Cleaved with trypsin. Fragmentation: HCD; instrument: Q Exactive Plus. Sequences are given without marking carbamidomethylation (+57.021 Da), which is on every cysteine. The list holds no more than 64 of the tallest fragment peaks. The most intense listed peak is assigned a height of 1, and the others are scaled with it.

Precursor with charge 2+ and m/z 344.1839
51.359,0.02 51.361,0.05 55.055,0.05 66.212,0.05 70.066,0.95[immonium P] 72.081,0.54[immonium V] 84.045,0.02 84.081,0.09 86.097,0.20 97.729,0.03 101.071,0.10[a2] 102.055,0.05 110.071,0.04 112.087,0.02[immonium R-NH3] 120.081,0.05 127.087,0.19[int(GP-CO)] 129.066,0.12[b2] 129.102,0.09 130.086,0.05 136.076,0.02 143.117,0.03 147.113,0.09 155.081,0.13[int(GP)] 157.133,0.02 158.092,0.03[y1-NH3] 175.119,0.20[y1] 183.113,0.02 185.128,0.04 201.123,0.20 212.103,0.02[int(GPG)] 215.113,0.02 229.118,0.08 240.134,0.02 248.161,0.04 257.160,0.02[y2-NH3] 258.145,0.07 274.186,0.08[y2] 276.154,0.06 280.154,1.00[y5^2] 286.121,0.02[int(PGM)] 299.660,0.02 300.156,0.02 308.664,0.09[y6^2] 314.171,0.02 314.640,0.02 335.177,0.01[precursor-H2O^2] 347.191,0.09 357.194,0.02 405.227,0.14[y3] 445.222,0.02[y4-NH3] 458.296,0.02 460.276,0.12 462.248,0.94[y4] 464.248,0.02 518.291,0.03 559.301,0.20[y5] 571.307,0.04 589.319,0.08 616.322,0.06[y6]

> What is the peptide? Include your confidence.
AGPGMVR
Estimated probability: 0.99

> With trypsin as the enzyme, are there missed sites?
There are none.